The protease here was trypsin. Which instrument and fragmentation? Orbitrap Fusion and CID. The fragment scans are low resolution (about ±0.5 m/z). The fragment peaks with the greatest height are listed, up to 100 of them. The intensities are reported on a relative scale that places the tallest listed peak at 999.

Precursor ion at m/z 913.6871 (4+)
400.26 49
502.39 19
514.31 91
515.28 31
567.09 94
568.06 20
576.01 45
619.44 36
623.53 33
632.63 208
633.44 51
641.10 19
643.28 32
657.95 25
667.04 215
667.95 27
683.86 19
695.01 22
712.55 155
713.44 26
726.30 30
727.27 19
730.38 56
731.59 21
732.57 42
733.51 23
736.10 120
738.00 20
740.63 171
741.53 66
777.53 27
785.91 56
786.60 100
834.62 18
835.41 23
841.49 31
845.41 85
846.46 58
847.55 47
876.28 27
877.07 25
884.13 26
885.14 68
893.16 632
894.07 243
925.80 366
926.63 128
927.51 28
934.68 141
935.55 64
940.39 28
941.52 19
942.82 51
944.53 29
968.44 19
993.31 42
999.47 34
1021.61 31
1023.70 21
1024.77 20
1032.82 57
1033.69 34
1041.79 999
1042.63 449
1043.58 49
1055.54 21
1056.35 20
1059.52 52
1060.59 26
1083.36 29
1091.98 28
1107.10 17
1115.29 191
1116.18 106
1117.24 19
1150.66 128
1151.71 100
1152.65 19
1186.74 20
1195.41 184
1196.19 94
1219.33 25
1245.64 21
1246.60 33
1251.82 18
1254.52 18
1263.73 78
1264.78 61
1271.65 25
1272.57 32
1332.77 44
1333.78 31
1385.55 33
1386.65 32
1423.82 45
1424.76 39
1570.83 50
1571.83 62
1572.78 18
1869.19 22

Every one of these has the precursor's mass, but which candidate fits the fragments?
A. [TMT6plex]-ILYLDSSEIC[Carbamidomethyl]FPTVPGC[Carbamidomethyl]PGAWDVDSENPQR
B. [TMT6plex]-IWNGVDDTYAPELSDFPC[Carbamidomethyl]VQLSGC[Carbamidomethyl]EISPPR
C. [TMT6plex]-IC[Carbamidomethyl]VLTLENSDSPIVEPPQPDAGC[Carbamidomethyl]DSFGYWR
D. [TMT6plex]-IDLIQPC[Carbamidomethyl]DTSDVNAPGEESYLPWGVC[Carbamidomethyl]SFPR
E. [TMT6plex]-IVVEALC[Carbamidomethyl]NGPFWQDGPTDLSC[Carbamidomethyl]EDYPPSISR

A, sequence [TMT6plex]-ILYLDSSEIC[Carbamidomethyl]FPTVPGC[Carbamidomethyl]PGAWDVDSENPQR.

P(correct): 99%
Annotation: {"400.26": "y3", "514.31": "y4", "515.28": "y4+i", "619.44": "b3", "632.63": "b9(2+)", "643.28": "y5", "712.55": "b10(2+)", "730.38": "y6", "732.57": "b4", "733.51": "b4+i", "736.10": "y13(2+)", "845.41": "y7", "846.46": "y7+i", "893.16": "y16(2+)", "934.68": "b6 or b14(2+)", "944.53": "y8", "1021.61": "b7", "1041.79": "y19(2+)", "1059.52": "y9", "1060.59": "y9+i", "1115.29": "y20(2+)", "1150.66": "b8", "1151.71": "b8+i", "1195.41": "y21(2+) or b20-H2O(2+)", "1263.73": "b9", "1264.78": "b9+i", "1423.82": "b10", "1424.76": "b10+i", "1570.83": "b11"}